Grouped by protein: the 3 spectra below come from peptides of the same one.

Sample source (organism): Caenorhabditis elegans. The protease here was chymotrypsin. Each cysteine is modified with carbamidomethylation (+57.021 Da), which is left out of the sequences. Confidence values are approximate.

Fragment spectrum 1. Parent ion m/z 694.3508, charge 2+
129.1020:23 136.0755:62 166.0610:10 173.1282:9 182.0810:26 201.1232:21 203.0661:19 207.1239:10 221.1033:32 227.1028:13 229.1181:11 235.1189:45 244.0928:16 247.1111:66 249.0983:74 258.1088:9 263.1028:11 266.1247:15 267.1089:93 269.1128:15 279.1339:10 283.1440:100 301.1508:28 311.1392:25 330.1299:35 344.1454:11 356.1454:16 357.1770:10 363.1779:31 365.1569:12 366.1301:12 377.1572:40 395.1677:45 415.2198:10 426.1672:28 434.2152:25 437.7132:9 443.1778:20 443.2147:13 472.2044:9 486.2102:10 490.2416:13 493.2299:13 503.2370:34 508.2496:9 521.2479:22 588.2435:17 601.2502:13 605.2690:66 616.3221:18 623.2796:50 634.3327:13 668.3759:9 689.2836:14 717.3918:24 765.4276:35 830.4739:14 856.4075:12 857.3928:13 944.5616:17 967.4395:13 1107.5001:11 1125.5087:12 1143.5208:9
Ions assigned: {"y6": 668.3759, "y7": 765.4276, "b2": 267.1089, "b3": 395.1677, "b4": 508.2496, "b5": 623.2796, "b7": 857.3928, "b8++": 493.2299, "b10": 1143.5208, "b2-H2O": 249.0983, "b3-H2O": 377.1572, "b4-H2O": 490.2416, "b5-H2O": 605.2690, "b8-H2O": 967.4395, "b10-H2O": 1125.5087, "int. QLD": 357.1770, "int. PHQ": 363.1779, "int. PHQA": 434.2152, "int. PHQAS": 521.2479, "int. PHQASI": 634.3327}
Best hit: EHQLDPHQASIL
P(correct): 0.99

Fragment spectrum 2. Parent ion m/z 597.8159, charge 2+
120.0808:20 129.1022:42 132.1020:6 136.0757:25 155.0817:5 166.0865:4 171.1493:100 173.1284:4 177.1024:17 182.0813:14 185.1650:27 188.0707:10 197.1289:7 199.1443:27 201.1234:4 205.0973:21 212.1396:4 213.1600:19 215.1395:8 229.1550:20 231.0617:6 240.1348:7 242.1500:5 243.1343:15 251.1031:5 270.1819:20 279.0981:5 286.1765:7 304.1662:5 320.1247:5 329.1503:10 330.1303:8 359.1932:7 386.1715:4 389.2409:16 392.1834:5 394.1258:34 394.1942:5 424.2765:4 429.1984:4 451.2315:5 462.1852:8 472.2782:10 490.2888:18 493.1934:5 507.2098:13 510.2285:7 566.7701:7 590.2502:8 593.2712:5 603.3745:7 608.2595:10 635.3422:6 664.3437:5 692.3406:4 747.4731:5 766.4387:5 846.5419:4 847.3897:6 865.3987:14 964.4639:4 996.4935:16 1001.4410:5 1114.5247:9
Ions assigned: {"y1": 132.1020, "y3": 389.2409, "y4": 490.2888, "y5": 603.3745, "y6": 766.4387, "y8": 996.4935, "b2": 199.1443, "b4": 429.1984, "y2-H2O": 243.1343, "y4-H2O": 472.2782, "a2": 171.1493, "a3": 286.1765, "int. VDD": 330.1303, "int. TKE": 359.1932, "int. DYL": 392.1834, "int. DDY": 394.1258, "int. VDDY": 493.1934, "int. DDYL": 507.2098, "imm Y": 136.0757}
Best hit: VVDDYLTKEL
P(correct): 0.99

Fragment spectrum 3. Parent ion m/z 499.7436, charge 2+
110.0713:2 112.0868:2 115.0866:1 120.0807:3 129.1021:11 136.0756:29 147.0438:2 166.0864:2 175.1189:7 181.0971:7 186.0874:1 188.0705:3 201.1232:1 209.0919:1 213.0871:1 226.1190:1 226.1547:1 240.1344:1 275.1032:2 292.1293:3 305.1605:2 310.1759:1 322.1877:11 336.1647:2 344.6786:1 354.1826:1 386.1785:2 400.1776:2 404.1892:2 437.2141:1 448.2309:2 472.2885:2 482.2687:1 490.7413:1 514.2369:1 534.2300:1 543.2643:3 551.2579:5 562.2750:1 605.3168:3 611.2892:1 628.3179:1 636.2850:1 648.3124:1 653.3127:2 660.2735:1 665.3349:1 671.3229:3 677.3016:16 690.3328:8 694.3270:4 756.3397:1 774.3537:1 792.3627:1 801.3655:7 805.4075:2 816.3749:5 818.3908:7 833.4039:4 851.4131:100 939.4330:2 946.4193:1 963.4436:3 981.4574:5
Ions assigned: {"y1": 166.0864, "y2": 322.1877, "y3": 437.2141, "y4": 551.2579, "y5++": 354.1826, "b2": 292.1293, "b3": 448.2309, "b4": 562.2750, "b5": 677.3016, "b6": 833.4039, "y2-NH3": 305.1605, "y4-NH3": 534.2300, "y5-NH3": 690.3328, "y6-NH3": 818.3908, "b2-NH3": 275.1032, "b5-NH3": 660.2735, "b6-NH3": 816.3749, "a6": 805.4075, "precursor-H2O++": 490.7413, "int. RND": 386.1785, "int. QRND": 514.2369, "imm R-NH3": 112.0868, "imm F": 120.0807, "imm Y": 136.0756}
Best hit: YQRNDRF
P(correct): 0.99

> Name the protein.
La-related protein 1 (larp-1, D5MCN2).

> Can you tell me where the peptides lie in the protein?
YQRNDRF (435-441), EHQLDPHQASIL (498-509), VVDDYLTKEL (1123-1132).

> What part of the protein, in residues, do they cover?
The protein has 1150 residues and they cover 29 of them (3%).